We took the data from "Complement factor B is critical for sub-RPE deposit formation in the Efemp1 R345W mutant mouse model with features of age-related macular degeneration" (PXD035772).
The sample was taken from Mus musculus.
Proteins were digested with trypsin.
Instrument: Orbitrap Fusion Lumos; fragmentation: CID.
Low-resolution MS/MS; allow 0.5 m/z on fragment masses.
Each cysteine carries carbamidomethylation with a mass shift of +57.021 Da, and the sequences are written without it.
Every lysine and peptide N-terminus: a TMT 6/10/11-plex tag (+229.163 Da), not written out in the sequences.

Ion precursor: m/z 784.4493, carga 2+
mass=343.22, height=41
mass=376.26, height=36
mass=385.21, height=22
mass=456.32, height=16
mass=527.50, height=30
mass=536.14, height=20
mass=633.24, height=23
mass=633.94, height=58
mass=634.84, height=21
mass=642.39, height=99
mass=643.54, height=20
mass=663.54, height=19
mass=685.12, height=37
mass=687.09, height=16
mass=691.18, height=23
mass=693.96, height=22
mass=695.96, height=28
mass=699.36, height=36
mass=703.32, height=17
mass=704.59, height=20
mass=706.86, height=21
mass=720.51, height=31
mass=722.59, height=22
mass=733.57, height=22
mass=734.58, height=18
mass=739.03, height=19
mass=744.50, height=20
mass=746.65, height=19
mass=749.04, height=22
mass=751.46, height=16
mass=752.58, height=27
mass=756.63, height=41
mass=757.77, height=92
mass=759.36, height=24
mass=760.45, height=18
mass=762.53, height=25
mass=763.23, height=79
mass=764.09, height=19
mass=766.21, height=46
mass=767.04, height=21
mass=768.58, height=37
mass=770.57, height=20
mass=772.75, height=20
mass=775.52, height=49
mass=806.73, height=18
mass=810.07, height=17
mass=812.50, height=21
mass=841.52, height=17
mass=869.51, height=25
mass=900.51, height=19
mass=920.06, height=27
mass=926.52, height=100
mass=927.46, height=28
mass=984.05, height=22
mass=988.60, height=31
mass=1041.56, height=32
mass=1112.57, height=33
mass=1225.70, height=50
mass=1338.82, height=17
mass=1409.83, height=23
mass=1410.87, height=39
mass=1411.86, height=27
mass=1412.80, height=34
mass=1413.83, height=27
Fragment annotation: 376.26 -> y1 +K | 699.36 -> y3 +YC | 812.50 -> y4 +L | 926.52 -> y5 +N | 1041.56 -> y6 +D | 1112.57 -> y7 +A | 1225.70 -> y8 +L | 343.22 -> b1 +L | 456.32 -> b2 +L | 527.50 -> b3 +A | 642.39 -> b4 +D | 869.51 -> b6 +NL | 841.52 -> a6 | 775.52 -> precursor-H2O^2+ | 643.54 -> b4 isotope | 927.46 -> y5 isotope
Best hit: LLADNLYCK
Probability correct: 99%
Modifications: only the fixed ones
Theoretical neutral mass: 1566.8845 Da
Error: -0.3 ppm
From protein: Prefoldin subunit 3 (Vbp1, P61759)
Species: Mus musculus
Precursor neutral mass: 1566.884 Da
Termini: one end was not made by the enzyme
Order not shown by the fragments: Y7-C8